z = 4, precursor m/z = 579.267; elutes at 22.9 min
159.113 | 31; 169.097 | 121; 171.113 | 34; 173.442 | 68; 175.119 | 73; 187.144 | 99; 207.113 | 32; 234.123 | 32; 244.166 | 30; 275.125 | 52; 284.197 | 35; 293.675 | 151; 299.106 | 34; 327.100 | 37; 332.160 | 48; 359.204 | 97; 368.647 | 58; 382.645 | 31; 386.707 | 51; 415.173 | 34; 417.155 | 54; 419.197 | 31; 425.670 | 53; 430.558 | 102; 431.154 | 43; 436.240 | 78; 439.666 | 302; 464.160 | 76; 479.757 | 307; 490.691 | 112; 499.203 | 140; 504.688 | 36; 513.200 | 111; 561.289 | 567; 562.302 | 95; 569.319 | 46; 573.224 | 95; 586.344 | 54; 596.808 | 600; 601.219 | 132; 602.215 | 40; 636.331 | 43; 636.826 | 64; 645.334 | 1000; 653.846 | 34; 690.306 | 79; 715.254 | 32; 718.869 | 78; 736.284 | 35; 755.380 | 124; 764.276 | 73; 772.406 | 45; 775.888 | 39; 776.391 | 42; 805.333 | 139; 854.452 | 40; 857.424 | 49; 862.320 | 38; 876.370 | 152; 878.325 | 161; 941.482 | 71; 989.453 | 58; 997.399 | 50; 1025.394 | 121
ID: YM(diox)HHYNFPAYSVGEARPSR - 0.90
Mods: dioxidation on M2; Formula: C103H144N30O30S; Monoisotopic mass: 2313.0385 Da; Backbone bonds with an ion: 14 of 18; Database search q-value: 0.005; From protein: Polyribonucleotide nucleotidyltransferase (pnp, Q18BI4); Protein positions: 378-396
Identified fragments:
169.097  int(PA)
175.119  y(1)+
275.125  int(HH)
293.675  y(5)++
299.106  a(2)+
327.100  b(2)+
332.160  int(PAY)
359.204  y(3)+
382.645  b(5)++
386.707  y(7)++
415.173  int(HYN)
430.558  y(12)+++
431.154  b(6)-NH3++
436.240  y(8)++
439.666  b(6)++
464.160  b(3)+
479.757  y(9)++
504.688  b(7)-NH3++
513.200  b(7)++
561.289  y(10)++
569.319  y(5)-NH3+
573.224  a(4)+
586.344  y(5)+
596.808  y(11)++
601.219  b(4)+
636.331  y(12)-H2O++
636.826  y(12)-NH3++
645.334  y(12)++
718.869  y(13)++
736.284  a(5)+
755.380  y(7)-NH3+
764.276  b(5)+
772.406  y(7)+
775.888  y(14)++
776.391  y(14)++ iso1
854.452  y(8)-NH3+
857.424  y(15)++
878.325  b(6)+
941.482  y(9)-NH3+
997.399  a(7)+
1025.394  b(7)+

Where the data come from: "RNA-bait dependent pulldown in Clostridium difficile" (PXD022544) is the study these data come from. Origin (species): Clostridioides difficile 630. RNA-binding proteins of Clostridium difficile strain 630 were captured from cell lysate with biotinylated bait RNAs on streptavidin beads and identified by mass spectrometry. The digestion used trypsin. Spectra were recorded on Orbitrap Fusion using HCD fragmentation.